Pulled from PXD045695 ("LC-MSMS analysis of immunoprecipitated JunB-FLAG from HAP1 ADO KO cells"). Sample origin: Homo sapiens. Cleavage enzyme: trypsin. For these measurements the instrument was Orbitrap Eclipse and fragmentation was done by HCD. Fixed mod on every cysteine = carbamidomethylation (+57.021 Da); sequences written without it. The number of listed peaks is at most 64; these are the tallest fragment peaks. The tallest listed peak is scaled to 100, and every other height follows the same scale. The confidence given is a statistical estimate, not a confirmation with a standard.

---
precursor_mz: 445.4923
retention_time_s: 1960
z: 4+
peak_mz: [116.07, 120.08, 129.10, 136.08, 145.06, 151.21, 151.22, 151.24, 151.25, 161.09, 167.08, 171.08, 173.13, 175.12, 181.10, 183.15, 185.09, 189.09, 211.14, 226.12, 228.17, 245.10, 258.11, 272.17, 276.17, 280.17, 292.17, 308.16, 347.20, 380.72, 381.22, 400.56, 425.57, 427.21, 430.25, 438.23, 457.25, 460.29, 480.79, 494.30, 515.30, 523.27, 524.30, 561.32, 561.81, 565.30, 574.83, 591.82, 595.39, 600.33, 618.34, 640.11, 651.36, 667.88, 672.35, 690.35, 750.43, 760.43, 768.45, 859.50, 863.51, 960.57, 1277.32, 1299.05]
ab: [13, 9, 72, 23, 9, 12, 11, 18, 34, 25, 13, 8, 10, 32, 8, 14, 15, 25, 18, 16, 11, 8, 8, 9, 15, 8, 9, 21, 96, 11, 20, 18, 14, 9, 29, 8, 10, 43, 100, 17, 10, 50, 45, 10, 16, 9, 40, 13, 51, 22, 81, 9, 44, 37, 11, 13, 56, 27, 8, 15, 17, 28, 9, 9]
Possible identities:
  M(ox)PSLPSYKVGDKIATR: near certain
Chemical formula: C78H131N21O24S | Explained intensity: 27% | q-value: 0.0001 | From protein: Transketolase (TKT, P29401) | Residues: 303-318 | Taxon: Homo sapiens | Neutral mass: 1777.940 Da | Order taken from the database: M1-P2, S3-L4, P5-Y7, G10-K12
Labelled peaks:
- y(1), 175.12
- y(2), 276.17
- y(3), 347.20
- y(4), 460.29
- y(7), 760.43
- y(7)++, 380.72
- y(8), 859.50
- y(8)++, 430.25
- y(9)++, 494.30
- y(12)++, 667.88
- b(2), 245.10
- b(2)-CH4SO, 181.10
- b(4)-CH4SO, 381.22
- b(4)-H2O, 427.21
- b(6)-CH4SO, 565.30
- imm Y, 136.08